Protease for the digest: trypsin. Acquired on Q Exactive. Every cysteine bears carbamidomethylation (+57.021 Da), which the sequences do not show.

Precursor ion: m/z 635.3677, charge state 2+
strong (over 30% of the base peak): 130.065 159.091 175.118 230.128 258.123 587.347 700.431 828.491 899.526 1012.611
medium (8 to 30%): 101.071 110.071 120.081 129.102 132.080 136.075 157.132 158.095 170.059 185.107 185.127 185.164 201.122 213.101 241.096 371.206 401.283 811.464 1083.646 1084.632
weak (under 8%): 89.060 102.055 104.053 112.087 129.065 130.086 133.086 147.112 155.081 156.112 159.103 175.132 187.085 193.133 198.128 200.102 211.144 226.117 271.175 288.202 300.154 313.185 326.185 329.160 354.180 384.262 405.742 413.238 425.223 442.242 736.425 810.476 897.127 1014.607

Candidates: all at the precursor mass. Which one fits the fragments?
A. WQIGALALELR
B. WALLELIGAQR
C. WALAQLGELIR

C.

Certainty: 99%
Peak identities: 101.071 -> immonium Q; 102.055 -> immonium E; 112.087 -> immonium R-NH3; 157.132 -> int AL-CO; 159.091 -> immonium W; 175.118 -> y1; 185.127 -> int AL; 200.102 -> int AQ; 230.128 -> a2; 258.123 -> b2; 271.175 -> y2-NH3; 288.202 -> y2; 300.154 -> int LGE; 313.185 -> int LAQ; 371.206 -> b3; 384.262 -> y3-NH3; 401.283 -> y3; 405.742 -> y7-H2O²⁺; 413.238 -> int LGEL; 442.242 -> b4; 587.347 -> y5; 700.431 -> y6; 810.476 -> y7-H2O; 811.464 -> y7-NH3; 828.491 -> y7; 899.526 -> y8; 1012.611 -> y9; 1083.646 -> y10